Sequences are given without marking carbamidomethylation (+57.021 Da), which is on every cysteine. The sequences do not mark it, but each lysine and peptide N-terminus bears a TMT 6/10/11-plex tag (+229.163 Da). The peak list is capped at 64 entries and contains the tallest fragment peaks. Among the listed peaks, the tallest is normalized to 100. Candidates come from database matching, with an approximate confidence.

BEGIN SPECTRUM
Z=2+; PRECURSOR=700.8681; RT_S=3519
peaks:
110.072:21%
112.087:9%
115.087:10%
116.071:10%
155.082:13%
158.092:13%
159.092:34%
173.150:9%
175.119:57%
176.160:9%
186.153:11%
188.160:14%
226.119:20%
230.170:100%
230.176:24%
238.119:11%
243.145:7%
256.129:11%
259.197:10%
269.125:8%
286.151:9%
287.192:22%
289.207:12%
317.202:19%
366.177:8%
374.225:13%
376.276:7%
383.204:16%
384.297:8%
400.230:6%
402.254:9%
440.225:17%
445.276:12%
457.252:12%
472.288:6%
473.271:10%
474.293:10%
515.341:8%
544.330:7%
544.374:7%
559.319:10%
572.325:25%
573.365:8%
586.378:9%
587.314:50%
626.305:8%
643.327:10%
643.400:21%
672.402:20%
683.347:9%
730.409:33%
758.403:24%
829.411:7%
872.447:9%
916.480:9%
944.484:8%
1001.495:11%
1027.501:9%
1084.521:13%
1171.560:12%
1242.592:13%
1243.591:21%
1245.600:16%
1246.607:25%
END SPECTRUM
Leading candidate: SGPTWWGPQR
ID confidence: 99%
Lower-ranked matches: none close
Share of listed intensity explained: 47% | Bond coverage: 7 of 9 | Source protein: NAD(P)H-hydrate epimerase (NAXE, Q8NCW5) | Location: 31-40 | Taxon: Homo sapiens | Neutral mass: 1399.722 Da | Stretches of unproven order: P3-T4, P8-Q9
Peak annotations:
175.119 y1
400.230 y3
457.252 y4
643.327 y5
829.411 y6
1027.501 y8
317.202 b1
374.225 b2
572.325 b4
758.403 b5
944.484 b6
158.092 y1-NH3
286.151 y2-NH3
383.204 y3-NH3
440.225 y4-NH3
626.305 y5-NH3
289.207 a1
544.330 a4
730.409 a5
238.119 internal GPT-H2O
256.129 internal GPT
112.087 immonium R-NH3
159.092 immonium W
230.170 cleaved tag

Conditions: The sample originates from Homo sapiens. Conditions of this sample: run type: fraction series; material: cells; fraction: 7. Digestion protease: trypsin. Fragment spectra were generated by HCD and measured on Q Exactive HF.